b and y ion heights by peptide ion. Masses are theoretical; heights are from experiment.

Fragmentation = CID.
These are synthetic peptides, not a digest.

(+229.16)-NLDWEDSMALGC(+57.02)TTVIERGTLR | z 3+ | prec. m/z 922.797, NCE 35
301.690 | 2 y5++
344.213 | 5 b1
422.754 | 1 y7++
446.272 | 5 y4
457.297 | 5 b2
472.288 | 2 y8++
522.812 | 5 y9++
572.324 | 29 b3
573.336 | 10 y10++
602.373 | 10 y5
653.351 | 9 y11++
681.862 | 7 y12++
731.416 | 2 y6
738.404 | 4 y13++
758.403 | 5 b4
773.922 | 2 y14++
839.442 | 11 y15++
844.500 | 10 y7
882.958 | 100 y16++
887.446 | 30 b5
940.472 | 14 y17++
943.568 | 2 y8
1002.473 | 34 b6
1004.993 | 7 y18++
1044.616 | 7 y9
1089.505 | 10 b7
1098.033 | 91 y19++
1145.664 | 5 y10
1155.546 | 19 y20++
1161.059 | 11 b18++
1189.570 | 2 b19++
1212.088 | 9 y21++
1220.546 | 7 b8
1240.093 | 7 b20++
1291.583 | 9 b9
1296.635 | 21 b21++
1305.694 | 21 y11
1362.716 | 4 y12
1404.667 | 6 b10
1461.688 | 2 b11

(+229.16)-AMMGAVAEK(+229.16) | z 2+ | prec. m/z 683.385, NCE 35
301.207 | 52 b1
373.734 | 1 y5++
376.276 | 94 y1
402.245 | 1 y6++
432.248 | 68 b2
505.318 | 43 y2
533.285 | 2 y8++
563.288 | 70 b3
576.355 | 99 y3
620.310 | 44 b4
691.347 | 54 b5
746.461 | 23 y5
790.415 | 85 b6
803.482 | 100 y6
861.452 | 43 b7
934.523 | 85 y7
990.495 | 56 b8
1065.563 | 69 y8

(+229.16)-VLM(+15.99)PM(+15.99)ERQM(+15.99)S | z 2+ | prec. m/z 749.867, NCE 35
329.239 | 2 b1
442.323 | 1 b2
537.245 | 2 y4
589.358 | 4 b3
623.828 | 1 b8++
686.411 | 100 b4
697.346 | 3 b9++
910.376 | 4 y7
962.489 | 1 b6
1170.495 | 2 y9

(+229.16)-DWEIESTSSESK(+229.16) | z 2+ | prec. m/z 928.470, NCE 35
345.197 | 38 b1
376.276 | 13 y1
463.308 | 40 y2
531.276 | 22 b2
592.350 | 11 y3
660.319 | 100 b3
679.382 | 20 y4
756.375 | 1 y11++
766.414 | 40 y5
773.403 | 52 b4
867.462 | 28 y6
902.446 | 76 b5
954.494 | 75 y7
989.478 | 23 b6
1083.537 | 70 y8
1090.525 | 13 b7
1177.557 | 10 b8
1196.621 | 59 y9
1264.589 | 5 b9
1325.663 | 25 y10
1393.632 | 26 b10
1480.664 | 9 b11
1511.743 | 38 y11

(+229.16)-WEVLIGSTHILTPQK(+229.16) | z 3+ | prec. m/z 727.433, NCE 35
301.197 | 2 y3++
351.721 | 2 y4++
376.276 | 34 y1
416.250 | 2 b1
464.805 | 2 y6++
504.334 | 5 y2
533.335 | 7 y7++
545.292 | 5 b2
583.858 | 4 y8++
601.387 | 98 y3
626.848 | 92 b9++
644.361 | 5 b3
655.885 | 9 y10++
683.390 | 100 b10++
702.435 | 48 y4
712.427 | 16 y11++
739.932 | 41 b11++
757.445 | 8 b4
768.969 | 12 y12++
790.456 | 48 b12++
815.519 | 56 y5
818.503 | 4 y13++
838.982 | 3 b13++
870.529 | 10 b5
883.025 | 3 y14++
903.012 | 3 b14++
927.550 | 5 b6
928.603 | 16 y6
1014.582 | 13 b7
1065.662 | 2 y7
1115.630 | 8 b8
1252.689 | 2 b9

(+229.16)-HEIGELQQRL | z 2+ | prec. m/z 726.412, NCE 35
367.229 | 44 b1
398.214 | 8 b5++
416.262 | 4 y3
454.756 | 8 b6++
496.272 | 72 b2
518.785 | 12 b7++
544.320 | 16 y4
582.814 | 12 b8++
609.356 | 48 b3
657.404 | 64 y5
660.865 | 100 b9++
666.377 | 16 b4
786.447 | 8 y6
795.420 | 68 b5
843.468 | 64 y7
908.504 | 28 b6
956.552 | 88 y8
1036.562 | 32 b7
1085.595 | 64 y9
1164.621 | 8 b8

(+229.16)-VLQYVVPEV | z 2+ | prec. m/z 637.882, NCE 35
344.182 | 69 y3
443.250 | 5 y4
733.445 | 1 b4
832.513 | 7 b5
833.440 | 2 y7
931.581 | 100 b6

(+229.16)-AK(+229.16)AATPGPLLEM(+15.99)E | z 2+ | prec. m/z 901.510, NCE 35
295.096 | 4 y2
528.334 | 11 b7++
537.222 | 4 y4
633.403 | 54 b9++
658.465 | 11 b2
689.945 | 64 b10++
729.502 | 18 b3
747.359 | 14 y6
754.466 | 100 b11++
800.539 | 50 b4
804.381 | 4 y7
1002.481 | 7 y9
1055.661 | 11 b7
1265.798 | 7 b9
1378.882 | 7 b10

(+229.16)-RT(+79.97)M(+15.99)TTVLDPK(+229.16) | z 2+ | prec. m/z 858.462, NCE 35
376.276 | 4 y1
386.271 | 3 b1
473.328 | 100 y2
588.355 | 1 y3
670.828 | 5 b9++
701.440 | 2 y4
800.508 | 16 y5
815.368 | 1 b4
901.556 | 1 y6
1015.484 | 1 b6
1128.569 | 3 b7
1149.639 | 2 y8
1243.595 | 69 b8

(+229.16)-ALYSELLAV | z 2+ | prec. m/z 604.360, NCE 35
577.355 | 20 b3
793.429 | 20 b5
906.513 | 100 b6
907.513 | 40 y8
1019.597 | 100 b7

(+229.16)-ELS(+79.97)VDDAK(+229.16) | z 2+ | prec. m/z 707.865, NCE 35
359.213 | 21 b1
376.276 | 39 y1
388.721 | 1 y5++
447.313 | 100 y2
472.297 | 18 b2
528.762 | 4 y7++
562.340 | 51 y3
639.295 | 4 b3
677.367 | 41 y4
738.364 | 3 b4
776.435 | 34 y5
853.391 | 23 b5
943.434 | 8 y6
968.418 | 45 b6
1039.455 | 12 b7
1056.518 | 7 y7

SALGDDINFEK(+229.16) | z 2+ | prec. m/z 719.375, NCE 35
272.160 | 4 b3
329.182 | 2 b4
376.276 | 73 y1
440.260 | 3 y5++
444.209 | 11 b5
497.774 | 2 y6++
505.318 | 72 y2
555.287 | 2 y7++
559.236 | 15 b6
583.798 | 16 y8++
640.340 | 97 y9++
652.387 | 62 y3
672.320 | 34 b7
675.859 | 18 y10++
766.430 | 100 y4
786.363 | 19 b8
879.514 | 25 y5
933.431 | 24 b9
994.541 | 20 y6
1062.474 | 30 b10
1109.568 | 12 y7
1166.589 | 23 y8
1279.673 | 34 y9

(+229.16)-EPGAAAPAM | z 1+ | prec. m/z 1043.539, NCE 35
318.148 | 2 y3
359.213 | 15 b1
389.185 | 1 y4
513.287 | 4 b3
584.324 | 19 b4
655.361 | 50 b5
685.334 | 38 y8
726.398 | 100 b6
823.451 | 3 b7
894.488 | 14 b8

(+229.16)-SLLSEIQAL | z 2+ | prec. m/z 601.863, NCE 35
203.139 | 22 y2
331.198 | 33 y3
444.282 | 11 y4
543.370 | 56 b3
660.356 | 11 y6
759.445 | 89 b5
872.529 | 100 b6
1000.588 | 89 b7